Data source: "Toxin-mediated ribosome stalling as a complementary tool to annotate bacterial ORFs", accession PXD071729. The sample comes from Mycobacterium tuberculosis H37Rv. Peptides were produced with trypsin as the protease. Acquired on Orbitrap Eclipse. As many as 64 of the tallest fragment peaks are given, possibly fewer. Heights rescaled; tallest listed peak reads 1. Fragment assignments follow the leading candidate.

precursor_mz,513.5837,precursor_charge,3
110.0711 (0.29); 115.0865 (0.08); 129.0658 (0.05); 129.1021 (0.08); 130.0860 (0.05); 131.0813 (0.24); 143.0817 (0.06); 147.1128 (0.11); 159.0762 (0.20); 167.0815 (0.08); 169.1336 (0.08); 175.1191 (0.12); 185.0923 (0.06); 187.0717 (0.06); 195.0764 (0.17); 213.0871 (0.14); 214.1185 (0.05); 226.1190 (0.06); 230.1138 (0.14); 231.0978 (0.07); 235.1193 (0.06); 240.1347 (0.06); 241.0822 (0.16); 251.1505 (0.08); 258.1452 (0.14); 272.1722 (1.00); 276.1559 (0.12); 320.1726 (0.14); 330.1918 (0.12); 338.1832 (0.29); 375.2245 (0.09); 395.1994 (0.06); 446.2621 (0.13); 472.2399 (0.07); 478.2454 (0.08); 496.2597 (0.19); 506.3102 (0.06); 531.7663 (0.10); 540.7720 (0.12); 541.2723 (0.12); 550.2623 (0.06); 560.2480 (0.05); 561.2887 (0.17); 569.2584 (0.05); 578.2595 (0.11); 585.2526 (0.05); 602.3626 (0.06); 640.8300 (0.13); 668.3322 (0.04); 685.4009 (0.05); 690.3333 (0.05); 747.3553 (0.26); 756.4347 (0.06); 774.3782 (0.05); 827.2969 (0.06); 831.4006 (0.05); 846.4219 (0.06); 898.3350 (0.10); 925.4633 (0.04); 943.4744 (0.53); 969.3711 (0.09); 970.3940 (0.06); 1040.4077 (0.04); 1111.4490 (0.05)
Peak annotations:
y(1)+: 147.1128
y(2)+: 276.1559
y(3)+: 375.2245
y(4)+: 446.2621
y(5)+: 561.2887
y(6)+: 690.3333
y(7)+: 747.3553
y(8)+: 846.4219
y(9)+: 943.4744
y(9)++: 472.2399
y(10)++: 540.7720
y(12)++: 640.8300
y(1)-H2O+: 129.1021
y(1)-NH3+: 130.0860
y(2)-H2O+: 258.1452
y(9)-H2O+: 925.4633
y(10)-H2O++: 531.7663
b(2)-H2O+: 241.0822
b(5)-H2O+: 578.2595
b(7)-H2O+: 774.3782
b(8)-H2O+: 831.4006
a(2)+: 231.0978
internal SLH-H2O: 320.1726
internal SLH: 338.1832
internal PVGEDA: 569.2584
imm. H: 110.0711
y(10)++ M+1: 541.2723
Assignment: EESLHPVGEDAVEK
Confidence in the match: high, 99%
Runners-up: nothing close
Modifications: none
Chemical formula: C65H103N17O26
Monoisotopic mass: 1537.7260 Da
Error: +2.1 ppm
Observed mass: 1537.729 Da
Stretches of unproven order: S3-L4